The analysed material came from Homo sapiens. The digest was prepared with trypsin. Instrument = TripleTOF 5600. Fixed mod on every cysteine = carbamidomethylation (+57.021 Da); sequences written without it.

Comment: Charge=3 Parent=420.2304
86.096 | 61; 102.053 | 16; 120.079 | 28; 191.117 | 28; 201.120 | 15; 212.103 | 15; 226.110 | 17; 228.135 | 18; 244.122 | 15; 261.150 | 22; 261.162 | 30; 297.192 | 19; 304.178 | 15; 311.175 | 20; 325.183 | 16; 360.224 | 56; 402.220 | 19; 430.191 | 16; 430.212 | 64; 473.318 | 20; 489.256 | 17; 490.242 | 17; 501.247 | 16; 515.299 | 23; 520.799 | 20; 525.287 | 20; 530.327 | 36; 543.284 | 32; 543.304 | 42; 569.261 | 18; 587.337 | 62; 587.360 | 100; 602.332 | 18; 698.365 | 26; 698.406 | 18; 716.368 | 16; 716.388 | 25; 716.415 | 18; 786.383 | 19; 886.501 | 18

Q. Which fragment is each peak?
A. immonium L/I = 86.096 | immonium F = 120.079 | a2 = 191.117 | internal-GPG = 212.103 | internal-GGL = 228.135 | y3 = 360.224 | b5 = 430.212 | a6 = 515.299 | y11++ = 520.799 | b6-H2O = 525.287 | y5 = 530.327 | b6 = 543.284 | y6 = 587.360 | y7 = 716.388 | b9 = 786.383 | y9 = 886.501

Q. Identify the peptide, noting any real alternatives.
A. AFGPGLEGGLVNK
Estimated confidence: 99%

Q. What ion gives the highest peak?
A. That's y6 at m/z 587.360, in other words the last 6 residues (GGLVNK), charge 1+.

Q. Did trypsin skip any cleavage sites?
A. None.